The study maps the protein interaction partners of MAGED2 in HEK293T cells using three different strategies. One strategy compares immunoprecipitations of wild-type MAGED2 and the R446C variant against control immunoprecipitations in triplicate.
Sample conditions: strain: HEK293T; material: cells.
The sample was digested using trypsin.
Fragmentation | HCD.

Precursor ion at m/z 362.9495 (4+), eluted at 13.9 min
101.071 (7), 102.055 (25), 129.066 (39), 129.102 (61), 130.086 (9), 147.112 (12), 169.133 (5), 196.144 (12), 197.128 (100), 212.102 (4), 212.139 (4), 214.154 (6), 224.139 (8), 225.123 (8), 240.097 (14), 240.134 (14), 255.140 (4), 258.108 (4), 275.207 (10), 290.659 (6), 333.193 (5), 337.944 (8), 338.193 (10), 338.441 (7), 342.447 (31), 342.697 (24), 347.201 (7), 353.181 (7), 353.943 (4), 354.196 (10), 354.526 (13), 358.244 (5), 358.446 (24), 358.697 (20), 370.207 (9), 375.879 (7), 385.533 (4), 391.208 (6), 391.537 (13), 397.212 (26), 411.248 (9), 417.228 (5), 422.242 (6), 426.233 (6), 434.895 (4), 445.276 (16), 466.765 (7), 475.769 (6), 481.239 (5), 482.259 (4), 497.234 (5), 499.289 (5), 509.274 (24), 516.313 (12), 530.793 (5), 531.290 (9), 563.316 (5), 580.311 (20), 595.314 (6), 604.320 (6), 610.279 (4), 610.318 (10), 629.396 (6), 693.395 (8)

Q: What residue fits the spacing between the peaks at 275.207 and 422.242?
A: Here the gap is 147.035, a match for methionine (M) with oxidation with its residue mass of 147.035.

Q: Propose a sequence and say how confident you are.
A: QIEQEKLASM(+15.99)KK
Match probability: 99%

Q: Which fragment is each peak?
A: 101.07 is a1+; 102.06 is Imm-E; 129.10 is y1-H2O+; 130.09 is y1-NH3+; 147.11 is y1+; 214.15 is a2+; 224.14 is b2-H2O+; 225.12 is b2-NH3+; 255.14 is y4++; 275.21 is y2+; 290.66 is y5++; 338.19 is y6-H2O++; 347.20 is y6++; 353.18 is b3-H2O+; 358.24 is y3-CH4SO+; 358.45 is parent-H2O++++; 358.70 is parent-NH3++++; 411.25 is y7++; 422.24 is y3+; 426.23 is b7-H2O++; 434.90 is b11+++; 445.28 is y4-CH4SO+; 466.77 is y8-H2O++; 475.77 is y8++; 481.24 is b4-H2O+; 499.29 is internal QEKL; 509.27 is y4+; 516.31 is y5-CH4SO+; 530.79 is y9-H2O++; 531.29 is y9-NH3++; 580.31 is y5+; 595.31 is y10-H2O++; 604.32 is y10++; 610.28 is b5-H2O+; 629.40 is y6-CH4SO+; 693.40 is y6+

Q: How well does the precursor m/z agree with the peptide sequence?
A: Calculated m/z: 362.9499; error: -1.1 ppm.

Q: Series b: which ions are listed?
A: b11.